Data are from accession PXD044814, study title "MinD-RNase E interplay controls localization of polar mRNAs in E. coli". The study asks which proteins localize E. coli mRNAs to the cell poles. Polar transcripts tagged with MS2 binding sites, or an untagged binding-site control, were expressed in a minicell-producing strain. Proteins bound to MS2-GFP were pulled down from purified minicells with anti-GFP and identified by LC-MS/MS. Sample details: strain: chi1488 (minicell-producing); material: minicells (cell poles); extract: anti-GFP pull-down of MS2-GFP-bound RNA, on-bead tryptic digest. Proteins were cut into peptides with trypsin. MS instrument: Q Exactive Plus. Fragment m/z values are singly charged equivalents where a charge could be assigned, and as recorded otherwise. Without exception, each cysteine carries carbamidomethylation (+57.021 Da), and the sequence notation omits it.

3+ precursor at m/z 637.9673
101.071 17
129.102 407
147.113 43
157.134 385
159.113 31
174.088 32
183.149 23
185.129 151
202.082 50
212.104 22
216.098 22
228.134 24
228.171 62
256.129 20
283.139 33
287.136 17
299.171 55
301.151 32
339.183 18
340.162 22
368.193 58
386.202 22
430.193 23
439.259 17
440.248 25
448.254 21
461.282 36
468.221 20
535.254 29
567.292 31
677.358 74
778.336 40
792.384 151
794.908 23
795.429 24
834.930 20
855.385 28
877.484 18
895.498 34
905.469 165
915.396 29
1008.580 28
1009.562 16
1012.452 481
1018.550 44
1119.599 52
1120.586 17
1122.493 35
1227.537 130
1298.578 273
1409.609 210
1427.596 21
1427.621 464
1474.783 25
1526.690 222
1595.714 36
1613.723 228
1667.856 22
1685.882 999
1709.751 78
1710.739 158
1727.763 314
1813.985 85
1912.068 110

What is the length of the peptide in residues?
The peptide is 17 residues long.

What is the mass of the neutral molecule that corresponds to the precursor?
The expression (m/z − 1.00728) × 3 evaluates to 1910.880 Da.

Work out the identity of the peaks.
y1 +K = 147.113 | y4 +QME = 535.254 | y6 +QD = 778.336 | y7 +H = 915.396 | y8 +P = 1012.452 | y10 +SQ = 1227.537 | y11 +A = 1298.578 | y12 +E = 1427.621 | y13 +V = 1526.690 | y14 +S = 1613.723 | y15 +N = 1727.763 | b2 +AL = 185.129 | b3 +N = 299.171 | b4 +S = 386.202 | y1-H2O = 129.102 | y9-H2O = 1122.493 | y12-H2O = 1409.609 | y14-H2O = 1595.714 | y15-H2O = 1709.751 | y15-NH3 = 1710.739 | y15-H2O++ = 855.385 | b4-H2O = 368.193 | a2 = 157.134 | NS-CO internal = 174.088 | NS internal = 202.082 | SQ internal = 216.098 | LN internal = 228.134 | NSV-H2O internal = 283.139 | ASQ internal = 287.136 | NSV internal = 301.151 | NSVE internal = 430.193 | imm(Q) = 101.071

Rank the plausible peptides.
1. ALNSVEASQPHQDQMEK 99%

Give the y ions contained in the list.
y1, y4, y6, y7, y8, y10, y11, y12, y13, y14 and y15.

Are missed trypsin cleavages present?
None.

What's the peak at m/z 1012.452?
m/z 1012.452: y8, the last 8 residues (PHQDQMEK), charge 1+.